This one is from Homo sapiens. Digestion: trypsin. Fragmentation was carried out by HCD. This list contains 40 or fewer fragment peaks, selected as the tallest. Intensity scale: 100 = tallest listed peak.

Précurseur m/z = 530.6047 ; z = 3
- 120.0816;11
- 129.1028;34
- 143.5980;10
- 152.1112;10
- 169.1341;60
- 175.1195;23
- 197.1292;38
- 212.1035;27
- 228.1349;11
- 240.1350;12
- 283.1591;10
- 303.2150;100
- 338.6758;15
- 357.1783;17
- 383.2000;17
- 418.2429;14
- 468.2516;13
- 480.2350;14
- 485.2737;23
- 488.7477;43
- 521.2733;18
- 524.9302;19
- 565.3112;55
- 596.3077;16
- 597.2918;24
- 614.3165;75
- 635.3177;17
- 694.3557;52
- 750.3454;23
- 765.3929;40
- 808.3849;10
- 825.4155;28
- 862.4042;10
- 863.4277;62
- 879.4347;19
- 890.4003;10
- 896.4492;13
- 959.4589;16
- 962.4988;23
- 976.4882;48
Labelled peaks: 120.08: imm(F) | 143.60: y2-NH3++ | 152.11: y2++ | 175.12: y1 | 212.10: internal-PN | 228.13: internal-NL | 240.14: b2-H2O | 283.16: y4++ | 303.22: y2 | 338.68: y5-H2O++ | 357.18: internal-ENL | 383.20: y6++ | 418.24: y3 | 468.25: b4-NH3 | 480.24: y8-NH3++ | 485.27: b4 | 488.75: y8++ | 524.93: p-NH3+++ | 565.31: y4 | 596.31: b5-H2O | 597.29: b5-NH3 | 614.32: b5 | 694.36: y5 | 765.39: y6 | 808.38: b7-NH3 | 825.42: b7 | 862.40: y7-NH3 | 879.43: y7 | 896.45: b8 | 959.46: y8-NH3 | 976.49: y8
Proposed sequence: KENLEPNAEFDKR (99%)
PTMs: none | Monoisotopic mass: 1588.7845 Da | Precursor mass error: +4.9 ppm | Explained intensity: 74% | Cleavages seen: 9 of 12 | Organism: Homo sapiens